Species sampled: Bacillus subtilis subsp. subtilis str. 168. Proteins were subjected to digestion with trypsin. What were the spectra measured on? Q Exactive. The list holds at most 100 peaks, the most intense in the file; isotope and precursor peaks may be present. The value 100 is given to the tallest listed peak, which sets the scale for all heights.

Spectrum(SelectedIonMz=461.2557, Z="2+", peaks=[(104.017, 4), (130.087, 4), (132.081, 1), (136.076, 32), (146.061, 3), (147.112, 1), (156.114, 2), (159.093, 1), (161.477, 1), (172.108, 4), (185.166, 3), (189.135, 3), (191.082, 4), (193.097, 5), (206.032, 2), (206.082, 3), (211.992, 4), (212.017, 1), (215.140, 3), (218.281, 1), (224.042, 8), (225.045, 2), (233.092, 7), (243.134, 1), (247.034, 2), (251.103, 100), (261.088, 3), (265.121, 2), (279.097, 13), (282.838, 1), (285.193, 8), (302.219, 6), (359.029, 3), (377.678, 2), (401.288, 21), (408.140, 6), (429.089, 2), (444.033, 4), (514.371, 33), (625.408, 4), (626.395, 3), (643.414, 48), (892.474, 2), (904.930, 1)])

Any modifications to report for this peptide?
Yes, the following: methylation on R7.

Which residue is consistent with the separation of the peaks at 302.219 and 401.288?
The distance between the peaks is 99.069, which fits the residue mass of valine (V), 99.068.

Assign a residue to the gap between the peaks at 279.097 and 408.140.
Observed difference: 129.043. Matching residue: glutamate (E). Residue mass: 129.043.

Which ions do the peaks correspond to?
136.076: Imm-Y | 172.108: y1-NH3 | 189.135: y1 | 215.140: int(EI-CO) | 243.134: int(EI) | 251.103: a2 | 261.088: b2-H2O | 279.097: b2 | 285.193: y2-NH3 | 302.219: y2 | 401.288: y3 | 408.140: b3 | 514.371: y4 | 625.408: y5-H2O | 643.414: y5

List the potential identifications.
1) DYEIVLR[+14.0157] (fairly high)

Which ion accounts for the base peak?
m/z: 251.103 | Ion: a2 | Description: the first 2 residues (DY), charge 1+, minus CO

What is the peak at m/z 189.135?
The identity of the m/z 189.135 peak is y1: the last residue (R), charge 1+.

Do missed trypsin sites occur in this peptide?
No, none.

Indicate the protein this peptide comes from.
Septum site-determining protein DivIVA (divIVA, P71021), residues 35 to 41.